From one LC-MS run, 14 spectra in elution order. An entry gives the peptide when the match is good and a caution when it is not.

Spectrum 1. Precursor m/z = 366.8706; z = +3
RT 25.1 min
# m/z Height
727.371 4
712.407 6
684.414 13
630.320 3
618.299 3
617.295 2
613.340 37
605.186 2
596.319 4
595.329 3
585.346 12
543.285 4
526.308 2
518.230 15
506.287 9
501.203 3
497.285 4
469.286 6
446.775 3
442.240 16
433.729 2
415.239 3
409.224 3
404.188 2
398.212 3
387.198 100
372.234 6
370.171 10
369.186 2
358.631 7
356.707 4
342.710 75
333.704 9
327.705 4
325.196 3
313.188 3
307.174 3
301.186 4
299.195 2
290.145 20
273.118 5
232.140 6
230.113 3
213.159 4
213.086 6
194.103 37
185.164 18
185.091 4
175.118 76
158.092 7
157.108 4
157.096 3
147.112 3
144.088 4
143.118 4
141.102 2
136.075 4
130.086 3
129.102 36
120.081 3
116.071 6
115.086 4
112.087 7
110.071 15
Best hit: SKRPSGVPDR, probability 99%
Fragment ions: 175.118 -> y1 +R, 290.145 -> y2 +D, 387.198 -> y3 +P, 194.103 -> y3++, 543.285 -> y5 +GV, 630.320 -> y6 +S, 727.371 -> y7 +P, 442.240 -> y8++ +R, 506.287 -> y9++ +K, 372.234 -> b3 +SKR, 469.286 -> b4 +P, 613.340 -> b6 +SG, 307.174 -> b6++, 712.407 -> b7 +V, 356.707 -> b7++, 157.108 -> y1-H2O, 158.092 -> y1-NH3, 273.118 -> y2-NH3, 369.186 -> y3-H2O, 370.171 -> y3-NH3, 433.729 -> y8-NH3++, 497.285 -> y9-H2O++, 595.329 -> b6-H2O, 596.319 -> b6-NH3, 585.346 -> a6, 684.414 -> a7, 129.102 -> int(GV-CO), 157.096 -> int(GV), 185.091 -> int(PS), 213.086 -> int(PD), 398.212 -> int(RPSG), 112.087 -> imm(R-NH3)

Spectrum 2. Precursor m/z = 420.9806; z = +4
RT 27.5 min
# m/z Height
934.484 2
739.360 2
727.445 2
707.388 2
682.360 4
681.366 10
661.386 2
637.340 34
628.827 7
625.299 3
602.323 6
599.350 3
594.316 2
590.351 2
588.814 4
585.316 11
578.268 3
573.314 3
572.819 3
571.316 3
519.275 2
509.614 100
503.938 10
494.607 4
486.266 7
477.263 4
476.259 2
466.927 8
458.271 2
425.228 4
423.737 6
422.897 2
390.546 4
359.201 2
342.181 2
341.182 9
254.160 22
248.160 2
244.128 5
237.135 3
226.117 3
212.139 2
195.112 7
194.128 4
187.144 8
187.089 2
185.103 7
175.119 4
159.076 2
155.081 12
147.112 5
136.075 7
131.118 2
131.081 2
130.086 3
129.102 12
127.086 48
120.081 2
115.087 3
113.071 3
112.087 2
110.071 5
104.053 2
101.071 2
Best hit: no confident match

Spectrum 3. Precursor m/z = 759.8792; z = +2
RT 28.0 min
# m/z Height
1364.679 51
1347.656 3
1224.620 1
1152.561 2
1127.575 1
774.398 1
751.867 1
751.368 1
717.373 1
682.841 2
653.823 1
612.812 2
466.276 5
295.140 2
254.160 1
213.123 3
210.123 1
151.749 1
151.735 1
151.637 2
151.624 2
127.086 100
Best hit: (+57.02)-MGARTEVGPGPFSR, probability 15%; or M(+57.02)GARTEVGPGPFSR, probability 10%; or MGARTE(+57.02)VGPGPFSR, probability 5%
The fragments leave the site open.
Fragment ions (best match): 717.373 -> y7, 751.368 -> prec-NH3++, 751.867 -> prec-NH3++ M+1

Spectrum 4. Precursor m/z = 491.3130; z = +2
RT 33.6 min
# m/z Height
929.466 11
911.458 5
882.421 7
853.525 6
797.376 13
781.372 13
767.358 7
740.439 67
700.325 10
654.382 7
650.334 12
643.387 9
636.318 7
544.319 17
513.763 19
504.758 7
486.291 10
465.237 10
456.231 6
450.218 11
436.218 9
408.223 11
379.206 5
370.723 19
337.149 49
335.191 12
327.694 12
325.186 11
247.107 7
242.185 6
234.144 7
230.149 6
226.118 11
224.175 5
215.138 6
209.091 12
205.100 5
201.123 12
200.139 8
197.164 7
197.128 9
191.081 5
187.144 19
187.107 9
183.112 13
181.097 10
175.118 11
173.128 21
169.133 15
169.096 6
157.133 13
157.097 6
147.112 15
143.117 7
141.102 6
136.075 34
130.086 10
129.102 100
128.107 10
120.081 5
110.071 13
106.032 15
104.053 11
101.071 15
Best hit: KLPVQLQR, probability 99%
Fragment ions: 175.118 -> y1 +R, 544.319 -> y4 +QLQ, 643.387 -> y5 +V, 740.439 -> y6 +P, 370.723 -> y6++, 853.525 -> y7 +L, 242.185 -> b2 +KL, 224.175 -> b2-H2O, 101.071 -> imm(Q)

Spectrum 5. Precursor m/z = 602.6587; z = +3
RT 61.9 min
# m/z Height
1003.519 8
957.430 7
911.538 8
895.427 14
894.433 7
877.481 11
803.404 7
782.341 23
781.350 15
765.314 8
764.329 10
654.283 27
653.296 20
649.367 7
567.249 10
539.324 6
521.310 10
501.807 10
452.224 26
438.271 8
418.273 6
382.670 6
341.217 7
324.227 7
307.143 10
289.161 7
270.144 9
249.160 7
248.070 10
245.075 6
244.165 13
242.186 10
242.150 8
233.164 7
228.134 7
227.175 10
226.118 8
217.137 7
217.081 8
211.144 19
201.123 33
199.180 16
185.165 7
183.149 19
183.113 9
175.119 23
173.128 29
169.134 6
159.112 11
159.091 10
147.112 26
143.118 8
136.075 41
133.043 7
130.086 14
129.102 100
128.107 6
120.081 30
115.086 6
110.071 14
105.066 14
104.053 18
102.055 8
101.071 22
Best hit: LKPLLNTMIQSN(+0.98)YNR, probability 98%
Fragment ions: 175.119 -> y1 +R, 289.161 -> y2 +N, 452.224 -> y3 +Y, 567.249 -> y4 +N(+0.98), 654.283 -> y5 +S, 782.341 -> y6 +Q, 895.427 -> y7 +I, 242.186 -> b2 +LK, 911.538 -> b8, 764.329 -> y6-H2O, 765.314 -> y6-NH3, 382.670 -> y6-H2O++, 324.227 -> int(PLL), 341.217 -> int(LLN), 438.271 -> int(PLLN), 101.071 -> imm(Q), 104.053 -> imm(M), 136.075 -> imm(Y)

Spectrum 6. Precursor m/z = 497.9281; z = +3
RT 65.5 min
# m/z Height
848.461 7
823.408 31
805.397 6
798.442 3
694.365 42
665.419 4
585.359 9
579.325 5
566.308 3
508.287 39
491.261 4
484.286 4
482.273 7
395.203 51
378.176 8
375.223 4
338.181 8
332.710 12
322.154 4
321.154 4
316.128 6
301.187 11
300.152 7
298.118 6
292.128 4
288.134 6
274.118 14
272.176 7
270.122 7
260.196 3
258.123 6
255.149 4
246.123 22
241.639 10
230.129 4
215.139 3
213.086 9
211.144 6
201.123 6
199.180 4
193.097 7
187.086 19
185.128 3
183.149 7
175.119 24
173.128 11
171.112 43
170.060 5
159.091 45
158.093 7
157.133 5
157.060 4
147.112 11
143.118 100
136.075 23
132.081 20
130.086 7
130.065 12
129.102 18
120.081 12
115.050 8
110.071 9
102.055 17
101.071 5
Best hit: none found

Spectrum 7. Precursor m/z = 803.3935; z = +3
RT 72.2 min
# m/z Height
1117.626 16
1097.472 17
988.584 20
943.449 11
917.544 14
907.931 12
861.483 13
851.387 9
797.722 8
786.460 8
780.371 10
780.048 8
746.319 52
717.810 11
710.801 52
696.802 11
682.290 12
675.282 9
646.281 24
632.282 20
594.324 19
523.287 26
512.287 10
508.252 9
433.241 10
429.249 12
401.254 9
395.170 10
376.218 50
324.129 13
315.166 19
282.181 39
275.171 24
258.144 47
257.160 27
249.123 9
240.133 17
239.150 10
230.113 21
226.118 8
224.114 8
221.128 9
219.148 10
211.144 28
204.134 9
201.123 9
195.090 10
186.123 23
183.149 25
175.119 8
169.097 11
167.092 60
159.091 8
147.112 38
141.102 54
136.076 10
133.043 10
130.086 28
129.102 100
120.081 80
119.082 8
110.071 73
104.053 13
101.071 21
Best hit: KGETFSC(+57.02)MVGH(+57.02)EALPLAFTQK, probability 50%; or KGETFSC(+57.02)M(+57.02)VGHEALPLAFTQK, probability 15%; or (+57.02)-KGETFSC(+57.02)MVGHEALPLAFTQK, probability 5%
The fragments leave the site open.
Fragment ions (best match): 147.112 -> y1 +K, 275.171 -> y2 +Q, 376.218 -> y3 +T, 523.287 -> y4 +F, 594.324 -> y5 +A, 917.544 -> y8 +LPL, 988.584 -> y9 +A, 1117.626 -> y10 +E, 186.123 -> b2 +KG, 315.166 -> b3 +E, 1097.472 -> b10, 646.281 -> b11++ +H(+57.02), 710.801 -> b12++ +E, 746.319 -> b13++ +A, 851.387 -> b15++ +LP, 907.931 -> b16++ +L, 943.449 -> b17++ +A, 129.102 -> y1-H2O, 130.086 -> y1-NH3, 257.160 -> y2-H2O, 258.144 -> y2-NH3, 169.097 -> b2-NH3, 797.722 -> prec-NH3+++, 183.149 -> int(LP-CO), 211.144 -> int(LP), 221.128 -> int(TF-CO), 230.113 -> int(TQ), 249.123 -> int(TF), 282.181 -> int(ALP), 324.129 -> int(H(+57.02)E), 395.170 -> int(H(+57.02)EA), 429.249 -> int(PLAF), 433.241 -> int(LAFT), 508.252 -> int(H(+57.02)EAL), 101.071 -> imm(Q), 104.053 -> imm(M), 110.071 -> imm(H), 120.081 -> imm(F), 133.043 -> imm(C(cam))

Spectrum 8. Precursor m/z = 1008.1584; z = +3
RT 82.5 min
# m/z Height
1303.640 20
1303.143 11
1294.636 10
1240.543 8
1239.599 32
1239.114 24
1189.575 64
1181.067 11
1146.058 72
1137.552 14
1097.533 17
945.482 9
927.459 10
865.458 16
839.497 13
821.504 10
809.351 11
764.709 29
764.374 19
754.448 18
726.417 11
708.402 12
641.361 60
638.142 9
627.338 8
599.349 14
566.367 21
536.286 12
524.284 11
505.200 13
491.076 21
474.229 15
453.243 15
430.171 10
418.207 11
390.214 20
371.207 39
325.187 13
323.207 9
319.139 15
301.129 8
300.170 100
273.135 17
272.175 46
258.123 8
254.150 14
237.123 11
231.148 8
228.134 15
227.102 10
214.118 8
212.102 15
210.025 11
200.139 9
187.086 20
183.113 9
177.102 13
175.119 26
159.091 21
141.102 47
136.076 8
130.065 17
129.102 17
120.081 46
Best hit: GFGGVQVSPPNENVAIHNPFRPWW(+31.99)ER, probability 20%; or GFGGVQVSPPNENVAIHNPFRPW(+31.99)WER, probability 15%
The fragments leave the site open.
Fragment ions (best match): 175.119 -> y1 +R, 927.459 -> y14++, 1097.533 -> y17++ +PNE, 1146.058 -> y18++ +P, 1189.575 -> y19++ +S, 1239.114 -> y20++ +V, 1303.143 -> y21++ +Q, 319.139 -> b4, 418.207 -> b5 +V, 505.200 -> y3-NH3, 1137.552 -> y18-NH3++, 1181.067 -> y19-NH3++, 1294.636 -> y21-NH3++, 187.086 -> b2-H2O, 301.129 -> b4-H2O, 177.102 -> a2, 390.214 -> a5, 214.118 -> int(GGV), 120.081 -> imm(F), 159.091 -> imm(W), 1303.640 -> y21++ M+1

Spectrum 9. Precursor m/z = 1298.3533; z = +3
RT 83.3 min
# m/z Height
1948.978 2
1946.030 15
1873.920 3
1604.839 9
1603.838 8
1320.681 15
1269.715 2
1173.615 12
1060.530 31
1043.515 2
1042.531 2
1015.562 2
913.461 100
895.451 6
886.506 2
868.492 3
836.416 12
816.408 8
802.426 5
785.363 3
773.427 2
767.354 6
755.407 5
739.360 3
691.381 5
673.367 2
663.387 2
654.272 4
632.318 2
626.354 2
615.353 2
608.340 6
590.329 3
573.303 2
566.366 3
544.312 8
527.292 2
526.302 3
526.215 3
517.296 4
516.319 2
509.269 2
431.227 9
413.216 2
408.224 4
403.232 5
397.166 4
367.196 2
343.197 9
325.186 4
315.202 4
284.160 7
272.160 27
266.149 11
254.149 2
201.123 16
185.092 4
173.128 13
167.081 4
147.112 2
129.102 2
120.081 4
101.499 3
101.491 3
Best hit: LQTQGLGTALKILFSEKLIANMPESGPSYEFHLTR with an M+3 precursor, probability 50%; or LQTQGLGTALKILFSEKLIAN(+0.98)MPESGPSYEFHLTR with an M+2 precursor, probability 5%
Either deamidation, or the instrument picked a heavier isotope.
Fragment ions (best match): 526.302 -> y4, 673.367 -> y5 +F, 802.426 -> y6 +E, 343.197 -> b3 +LQT, 325.186 -> b3-H2O, 315.202 -> a3, 120.081 -> imm(F)

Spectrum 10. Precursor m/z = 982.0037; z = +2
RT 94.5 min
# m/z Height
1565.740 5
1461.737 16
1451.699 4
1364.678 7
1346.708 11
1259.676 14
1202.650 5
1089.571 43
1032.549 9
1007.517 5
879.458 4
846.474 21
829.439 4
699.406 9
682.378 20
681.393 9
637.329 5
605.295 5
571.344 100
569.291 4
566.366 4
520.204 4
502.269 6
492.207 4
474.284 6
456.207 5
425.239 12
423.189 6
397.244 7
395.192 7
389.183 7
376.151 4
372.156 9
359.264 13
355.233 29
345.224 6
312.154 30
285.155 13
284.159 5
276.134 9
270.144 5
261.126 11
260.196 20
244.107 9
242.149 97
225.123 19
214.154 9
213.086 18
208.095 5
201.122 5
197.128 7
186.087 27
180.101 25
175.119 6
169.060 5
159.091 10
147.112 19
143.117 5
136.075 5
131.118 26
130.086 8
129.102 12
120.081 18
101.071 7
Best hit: IQLM(+15.99)N(+0.98)SGIGWFQPDVLK, probability 98%
Fragment ions: 147.112 -> y1 +K, 260.196 -> y2 +L, 359.264 -> y3 +V, 571.344 -> y5 +PD, 699.406 -> y6 +Q, 846.474 -> y7 +F, 1032.549 -> y8 +W, 1089.571 -> y9 +G, 1202.650 -> y10 +I, 1259.676 -> y11 +G, 1346.708 -> y12 +S, 1461.737 -> y13 +N(+0.98), 242.149 -> b2 +IQ, 355.233 -> b3 +L, 502.269 -> b4 +M(+15.99), 129.102 -> y1-H2O, 130.086 -> y1-NH3, 681.393 -> y6-H2O, 682.378 -> y6-NH3, 829.439 -> y7-NH3, 225.123 -> b2-NH3, 214.154 -> a2, 213.086 -> int(PD), 244.107 -> int(GW), 261.126 -> int(LM(+15.99)), 276.134 -> int(FQ), 312.154 -> int(PDV), 376.151 -> int(LM(+15.99)N(+0.98)), 389.183 -> int(QLM(+15.99)), 425.239 -> int(PDVL), 101.071 -> imm(Q), 120.081 -> imm(F), 159.091 -> imm(W)

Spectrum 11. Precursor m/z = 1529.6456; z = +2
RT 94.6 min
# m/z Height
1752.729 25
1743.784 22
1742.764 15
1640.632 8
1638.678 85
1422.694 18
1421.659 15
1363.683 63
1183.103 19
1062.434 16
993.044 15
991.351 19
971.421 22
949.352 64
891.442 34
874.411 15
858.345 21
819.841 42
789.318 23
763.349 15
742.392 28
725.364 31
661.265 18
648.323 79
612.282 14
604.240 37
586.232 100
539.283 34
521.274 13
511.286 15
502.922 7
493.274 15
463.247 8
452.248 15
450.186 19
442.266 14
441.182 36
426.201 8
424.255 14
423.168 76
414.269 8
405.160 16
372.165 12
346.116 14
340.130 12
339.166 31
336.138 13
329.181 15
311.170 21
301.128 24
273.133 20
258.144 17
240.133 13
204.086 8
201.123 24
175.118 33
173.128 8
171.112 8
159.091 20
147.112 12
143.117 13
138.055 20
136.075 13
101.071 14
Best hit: C(+39.99)PVTYGQC(+57.02)LMLNPPNFC(+57.02)EMDGQC(+57.02)KR, probability 70%
Fragment ions: 175.118 -> y1 +R, 463.247 -> y3 +C(+57.02)K, 648.323 -> y5 +GQ, 763.349 -> y6 +D, 1638.678 -> y13, 819.841 -> y13++, 1752.729 -> y14 +N, 340.130 -> b3 +C(+39.99)PV, 441.182 -> b4 +T, 604.240 -> b5 +Y, 661.265 -> b6 +G, 789.318 -> b7 +Q, 949.352 -> b8 +C(+57.02), 1062.434 -> b9 +L, 423.168 -> b4-H2O, 586.232 -> b5-H2O, 173.128 -> int(VT-CO), 201.123 -> int(VT), 346.116 -> int(GQC(+57.02)), 405.160 -> int(C(+57.02)LM), 101.071 -> imm(Q), 136.075 -> imm(Y)

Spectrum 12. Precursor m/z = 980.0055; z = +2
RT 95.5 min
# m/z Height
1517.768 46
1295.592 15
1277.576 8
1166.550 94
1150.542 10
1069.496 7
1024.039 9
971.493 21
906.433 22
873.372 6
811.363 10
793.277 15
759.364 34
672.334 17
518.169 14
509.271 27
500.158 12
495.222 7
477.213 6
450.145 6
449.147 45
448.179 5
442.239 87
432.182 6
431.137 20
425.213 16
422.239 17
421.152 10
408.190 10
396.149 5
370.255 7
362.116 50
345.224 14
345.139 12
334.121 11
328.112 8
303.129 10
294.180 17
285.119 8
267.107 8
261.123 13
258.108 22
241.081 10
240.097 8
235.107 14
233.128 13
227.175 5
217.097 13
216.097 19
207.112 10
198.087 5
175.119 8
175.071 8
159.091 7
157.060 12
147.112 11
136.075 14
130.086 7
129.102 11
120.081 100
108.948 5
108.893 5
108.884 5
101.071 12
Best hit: not identified

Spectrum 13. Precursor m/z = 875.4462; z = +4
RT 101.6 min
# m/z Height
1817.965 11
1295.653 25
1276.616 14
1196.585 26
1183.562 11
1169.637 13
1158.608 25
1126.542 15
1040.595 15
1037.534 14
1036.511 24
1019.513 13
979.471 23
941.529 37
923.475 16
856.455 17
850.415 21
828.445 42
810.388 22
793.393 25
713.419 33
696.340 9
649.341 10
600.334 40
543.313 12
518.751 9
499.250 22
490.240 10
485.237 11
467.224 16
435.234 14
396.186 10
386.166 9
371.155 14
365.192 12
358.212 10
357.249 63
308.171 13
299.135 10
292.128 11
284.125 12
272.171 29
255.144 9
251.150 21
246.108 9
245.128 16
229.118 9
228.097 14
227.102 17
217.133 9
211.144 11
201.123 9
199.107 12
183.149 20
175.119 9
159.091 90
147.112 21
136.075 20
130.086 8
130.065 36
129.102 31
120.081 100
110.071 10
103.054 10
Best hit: unassigned

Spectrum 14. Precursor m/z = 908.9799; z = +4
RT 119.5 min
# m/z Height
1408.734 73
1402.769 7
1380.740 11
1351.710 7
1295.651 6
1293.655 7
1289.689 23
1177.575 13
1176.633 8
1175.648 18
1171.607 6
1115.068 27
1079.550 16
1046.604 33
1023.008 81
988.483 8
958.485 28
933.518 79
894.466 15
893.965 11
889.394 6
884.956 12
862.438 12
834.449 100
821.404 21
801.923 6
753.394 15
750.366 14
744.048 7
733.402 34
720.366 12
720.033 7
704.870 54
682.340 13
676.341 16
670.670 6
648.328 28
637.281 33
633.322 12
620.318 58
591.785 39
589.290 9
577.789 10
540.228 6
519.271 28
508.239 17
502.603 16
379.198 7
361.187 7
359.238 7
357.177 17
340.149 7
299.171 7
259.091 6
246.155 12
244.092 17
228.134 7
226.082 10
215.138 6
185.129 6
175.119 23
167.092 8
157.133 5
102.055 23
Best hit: no confident match

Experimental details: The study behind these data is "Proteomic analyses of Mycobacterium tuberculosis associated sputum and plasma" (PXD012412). The study's record names Mycobacterium tuberculosis and Homo sapiens. Proteomic survey of sputum and blood plasma from people with active tuberculosis, latent tuberculosis and healthy individuals, aiming to find biomarkers that distinguish infection outcomes. The sample: extract: FASP tryptic digest. Protease used: trypsin. The instrument in this experiment was Q Exactive; ions were fragmented by HCD.